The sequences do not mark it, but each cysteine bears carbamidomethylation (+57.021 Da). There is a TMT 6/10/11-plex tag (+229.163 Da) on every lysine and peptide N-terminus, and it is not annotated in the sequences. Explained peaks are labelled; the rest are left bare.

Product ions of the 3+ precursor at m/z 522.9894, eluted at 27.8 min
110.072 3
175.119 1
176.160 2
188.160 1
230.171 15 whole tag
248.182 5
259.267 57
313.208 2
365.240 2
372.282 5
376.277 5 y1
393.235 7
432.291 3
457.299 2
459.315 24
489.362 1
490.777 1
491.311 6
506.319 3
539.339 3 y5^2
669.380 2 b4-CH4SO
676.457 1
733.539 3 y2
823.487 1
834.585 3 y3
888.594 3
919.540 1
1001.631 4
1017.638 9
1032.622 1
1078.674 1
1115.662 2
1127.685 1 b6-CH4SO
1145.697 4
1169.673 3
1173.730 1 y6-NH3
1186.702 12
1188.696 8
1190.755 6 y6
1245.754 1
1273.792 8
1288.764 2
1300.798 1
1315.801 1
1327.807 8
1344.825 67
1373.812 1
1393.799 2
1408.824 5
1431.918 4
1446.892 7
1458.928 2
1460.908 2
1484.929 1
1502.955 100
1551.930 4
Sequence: M[Oxidation]INETKK - 0.90
Mods: oxidation on M1; Molecular formula: C60[13C]12H126N13[15N]3O19S; Precursor error: +2.8 ppm; Explained intensity: 9%; Cleavages seen: 5 of 6; Protein match: Aspartate-semialdehyde dehydrogenase (asd, Q04797); Order not fixed by the main ion series: N3-E4

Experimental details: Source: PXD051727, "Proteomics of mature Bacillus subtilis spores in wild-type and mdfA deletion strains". The sample was taken from Bacillus subtilis PY79. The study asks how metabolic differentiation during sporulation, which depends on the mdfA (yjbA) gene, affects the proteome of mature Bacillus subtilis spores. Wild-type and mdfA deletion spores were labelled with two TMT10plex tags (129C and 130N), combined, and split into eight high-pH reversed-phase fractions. Recorded for this sample: strain: PY79; material: mature spores; extract: high pH reversed-phase peptide fraction; fraction: 5. Proteolysis was carried out with trypsin. The mass spectrometer used for acquisition was Orbitrap Fusion.